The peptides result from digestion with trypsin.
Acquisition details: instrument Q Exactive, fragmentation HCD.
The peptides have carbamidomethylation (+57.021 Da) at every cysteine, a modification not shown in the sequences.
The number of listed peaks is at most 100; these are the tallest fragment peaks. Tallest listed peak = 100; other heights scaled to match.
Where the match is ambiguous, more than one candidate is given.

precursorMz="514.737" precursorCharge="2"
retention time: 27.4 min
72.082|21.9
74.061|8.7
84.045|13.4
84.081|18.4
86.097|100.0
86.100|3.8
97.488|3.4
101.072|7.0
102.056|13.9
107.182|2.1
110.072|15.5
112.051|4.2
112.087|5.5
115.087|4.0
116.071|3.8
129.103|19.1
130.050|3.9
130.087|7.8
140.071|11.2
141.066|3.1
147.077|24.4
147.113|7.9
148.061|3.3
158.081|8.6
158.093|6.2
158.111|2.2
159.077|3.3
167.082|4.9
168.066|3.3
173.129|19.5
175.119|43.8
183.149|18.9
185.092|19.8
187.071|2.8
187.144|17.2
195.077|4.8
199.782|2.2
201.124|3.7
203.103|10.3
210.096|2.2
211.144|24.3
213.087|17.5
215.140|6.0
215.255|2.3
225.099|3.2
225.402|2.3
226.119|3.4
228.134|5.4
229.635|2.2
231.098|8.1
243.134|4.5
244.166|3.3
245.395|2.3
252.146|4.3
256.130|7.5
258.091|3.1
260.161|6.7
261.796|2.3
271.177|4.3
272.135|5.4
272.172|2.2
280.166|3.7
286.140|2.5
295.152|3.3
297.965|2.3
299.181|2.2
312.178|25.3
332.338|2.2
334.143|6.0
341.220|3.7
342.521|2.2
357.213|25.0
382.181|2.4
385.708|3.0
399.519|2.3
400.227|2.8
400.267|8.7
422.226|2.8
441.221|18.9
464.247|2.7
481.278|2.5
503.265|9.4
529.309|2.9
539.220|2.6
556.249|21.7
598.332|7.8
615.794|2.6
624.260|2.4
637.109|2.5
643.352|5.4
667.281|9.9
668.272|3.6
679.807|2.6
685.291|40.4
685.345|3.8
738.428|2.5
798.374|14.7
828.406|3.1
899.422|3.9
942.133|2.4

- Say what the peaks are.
  y1+ +R 175.119, y2+ +H 312.178, y3+ +E 441.221, y4+ +D 556.249, y5+ +E 685.291, y6+ +I 798.374, y7+ +T 899.422, b2+ +ET 231.098, y1-NH3+ 158.093, y2-NH3+ 295.152, y4-NH3+ 539.220, y5-H2O+ 667.281, y5-H2O++ 334.143, b2-H2O+ 213.087, a1+ 102.056, a2+ 203.103, internal-TI-CO 187.144, internal-TI 215.140, internal-IE 243.134, imm. T 74.061, imm. E-H2O 84.045, imm. L/I 86.097, imm. H 110.072, imm. R-NH3 112.087

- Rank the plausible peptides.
  ETIEDEHR (confidence 0.99)

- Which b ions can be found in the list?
  b2.

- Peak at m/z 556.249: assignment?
  The signal at m/z 556.249 corresponds to y4+, namely the last 4 residues (DEHR), charge 1+.

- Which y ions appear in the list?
  y1, y2, y3, y4, y5, y6 and y7.

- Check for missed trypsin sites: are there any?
  No site was missed.